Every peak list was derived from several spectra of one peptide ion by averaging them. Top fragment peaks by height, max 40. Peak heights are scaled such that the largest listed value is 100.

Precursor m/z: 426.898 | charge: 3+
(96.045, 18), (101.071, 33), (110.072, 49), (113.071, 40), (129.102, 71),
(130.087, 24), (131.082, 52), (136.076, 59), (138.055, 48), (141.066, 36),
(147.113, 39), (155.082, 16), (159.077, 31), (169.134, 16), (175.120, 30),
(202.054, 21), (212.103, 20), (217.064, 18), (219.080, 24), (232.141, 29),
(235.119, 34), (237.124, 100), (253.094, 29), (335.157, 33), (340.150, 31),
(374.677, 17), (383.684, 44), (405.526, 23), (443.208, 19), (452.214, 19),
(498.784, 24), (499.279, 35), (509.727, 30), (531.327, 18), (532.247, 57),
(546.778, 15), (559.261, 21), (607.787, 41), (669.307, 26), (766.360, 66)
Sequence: TYQQQVAKNAK (confidence 0.60)
Assigned peaks: 147.113 = y(1); 531.327 = y(5); 129.102 = y(1)-H2O; 130.087 = y(1)-NH3; 499.279 = y(9)-NH3^2; 237.124 = a(2); 101.071 = Q immonium; 136.076 = Y immonium

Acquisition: The sample derives from Escherichia coli. The experiment used HCD for fragmentation.